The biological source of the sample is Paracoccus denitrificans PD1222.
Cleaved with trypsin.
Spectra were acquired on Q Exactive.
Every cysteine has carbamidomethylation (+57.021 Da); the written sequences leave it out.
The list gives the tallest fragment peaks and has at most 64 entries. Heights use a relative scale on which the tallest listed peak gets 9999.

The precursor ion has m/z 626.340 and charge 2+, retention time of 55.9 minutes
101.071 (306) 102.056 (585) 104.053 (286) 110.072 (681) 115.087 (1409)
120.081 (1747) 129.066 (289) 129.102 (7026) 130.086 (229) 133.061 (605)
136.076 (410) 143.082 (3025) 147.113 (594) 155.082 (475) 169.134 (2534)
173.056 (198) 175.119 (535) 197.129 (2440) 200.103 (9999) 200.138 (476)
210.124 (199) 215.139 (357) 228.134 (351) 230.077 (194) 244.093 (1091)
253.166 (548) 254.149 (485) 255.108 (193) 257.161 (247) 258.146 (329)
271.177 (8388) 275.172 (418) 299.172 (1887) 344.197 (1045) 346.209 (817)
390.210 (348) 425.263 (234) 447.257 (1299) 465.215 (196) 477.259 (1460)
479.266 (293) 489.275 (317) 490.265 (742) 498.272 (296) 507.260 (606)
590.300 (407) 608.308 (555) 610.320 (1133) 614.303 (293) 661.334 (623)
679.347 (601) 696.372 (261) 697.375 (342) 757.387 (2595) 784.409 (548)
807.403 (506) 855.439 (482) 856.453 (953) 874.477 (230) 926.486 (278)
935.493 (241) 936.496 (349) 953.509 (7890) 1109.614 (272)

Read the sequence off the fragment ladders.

Precursor (2+) at m/z 626.340: neutral mass 1250.665 Da.

For the y series, read from the C-terminus and start from water plus a proton (19.018):
y1 147.113: +128.095 = K
y2 275.172: +128.059 = Q
y3 346.209: +71.037 = A
y4 447.257: +101.048 = T
y5 610.320: +163.063 = Y
y6 757.387: +147.067 = F
y7 856.453: +99.066 = V
y8 953.509: +97.056 = P
The gap from the last y ion to the whole peptide (MH+) is 298.16, which corresponds to a stretch of undetermined residues

The b-ion series, read from the N-terminus, with a start of 1.007 (one proton):
b2 143.082: +142.075 = possibly A + A
b3 200.103: +57.021 = G
b4 299.172: +99.069 = V

From these steps alone: [142.075 Da]GVPVFYTAQK.

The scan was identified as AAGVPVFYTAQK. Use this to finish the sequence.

The gap of 142.075 is AA, calculated 142.074.
The whole peptide comes to 1250.666 Da, against 1250.665 measured.

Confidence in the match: 99%
Peak labels: 101.071 is Q immonium | 115.087 is a(2) | 120.081 is F immonium | 129.066 is int AG | 129.102 is y(1)-H2O | 130.086 is y(1)-NH3 | 136.076 is Y immonium | 143.082 is b(2) | 147.113 is y(1) | 169.134 is int VP-CO | 197.129 is int VP | 200.103 is b(3) | 228.134 is int AGV | 254.149 is int GVP | 257.161 is y(2)-H2O | 258.146 is y(2)-NH3 | 271.177 is a(4) | 275.172 is y(2) | 299.172 is b(4) | 344.197 is int PVF | 346.209 is y(3) | 447.257 is y(4) | 477.259 is y(8)^2 | 507.260 is int PVFY | 608.308 is int PVFYT | 610.320 is y(5) | 679.347 is int PVFYTA | 757.387 is y(6) | 856.453 is y(7) | 935.493 is y(8)-H2O | 953.509 is y(8)